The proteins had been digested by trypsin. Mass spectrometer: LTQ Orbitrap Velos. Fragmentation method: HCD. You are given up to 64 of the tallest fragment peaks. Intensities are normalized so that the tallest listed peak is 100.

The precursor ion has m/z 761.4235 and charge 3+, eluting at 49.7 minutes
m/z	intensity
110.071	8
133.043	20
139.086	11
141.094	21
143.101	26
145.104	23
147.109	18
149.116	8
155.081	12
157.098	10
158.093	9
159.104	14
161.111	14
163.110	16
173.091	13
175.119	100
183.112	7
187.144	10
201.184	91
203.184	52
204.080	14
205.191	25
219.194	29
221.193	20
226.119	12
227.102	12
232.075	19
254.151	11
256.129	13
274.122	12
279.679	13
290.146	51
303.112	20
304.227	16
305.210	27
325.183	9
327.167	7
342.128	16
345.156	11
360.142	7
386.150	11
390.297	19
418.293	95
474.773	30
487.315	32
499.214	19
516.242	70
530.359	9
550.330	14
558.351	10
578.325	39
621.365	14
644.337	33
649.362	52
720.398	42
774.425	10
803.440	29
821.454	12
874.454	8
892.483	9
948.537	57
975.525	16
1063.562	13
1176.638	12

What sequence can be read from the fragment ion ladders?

The precursor is at m/z 761.4235, its charge is 3+, and its neutral mass is 2281.249 Da.

y ions read from the C-terminal end; the starting point is water plus a proton (19.018):
y1 175.119: +156.101 = R
y2 290.146: +115.027 = D
y4 516.242: +226.096 = a gap that may be E + P (this step gives no order)
y5 948.537: +432.295 = K(+304.21)
y6 1063.562: +115.025 = D
y7 1176.638: +113.076 = L/I
From the end of the y ladder to the whole peptide (MH+): 1105.62 = an unread stretch

Take a proton (1.007) as the start and read the b series from the N-terminus:
b1 418.293: +417.286 = L/I with the terminal +304.21
b2 578.325: +160.032 = C(+57.02)
b3 649.362: +71.037 = A
b4 720.398: +71.036 = A
b5 821.454: +101.056 = T
b6 892.483: +71.029 = A

From b 892.483, y 1176.638 and the neutral mass: 214.14 = a gap that may be L/I + T (this step gives no order)

These steps get as far as [+304.2054]-LC[+57.0215]AATA[gap 214.14]LDK[+304.2054][gap 226.096]DR, leaving the gaps open. L = Leu or Ile.

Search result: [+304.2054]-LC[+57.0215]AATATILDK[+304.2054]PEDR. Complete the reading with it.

214.14 = TI (calculated 214.132)
226.096 = PE (calculated 226.095)
Calculated mass 2281.256 Da; observed 2281.249 Da.

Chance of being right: 0.99
Fragment ions: 175.119: y(1); 418.293: b(1); 516.242: y(4); 948.537: y(5); 649.362: b(3); 290.146: y(2); 720.398: b(4); 578.325: b(2); 474.773: y(5)^2; 803.440: b(5)-H2O; 305.210: tag ion; 303.112: int C[+57.0215]AA; 133.043: imm. C(cam); 390.297: a(1); 499.214: y(4)-NH3; 232.075: int C[+57.0215]A; 342.128: int PED; 975.525: b(7)-H2O; 621.365: a(3); 550.330: a(2); 204.080: int C[+57.0215]A-CO; 173.091: int AT; 1063.562: y(6); 227.102: int PE; 821.454: b(5); 155.081: int AT-H2O; 1176.638: y(7); 774.425: int DK[+304.2054]PE; 530.359: int K[+304.2054]P; 158.093: y(1)-NH3; 892.483: b(6)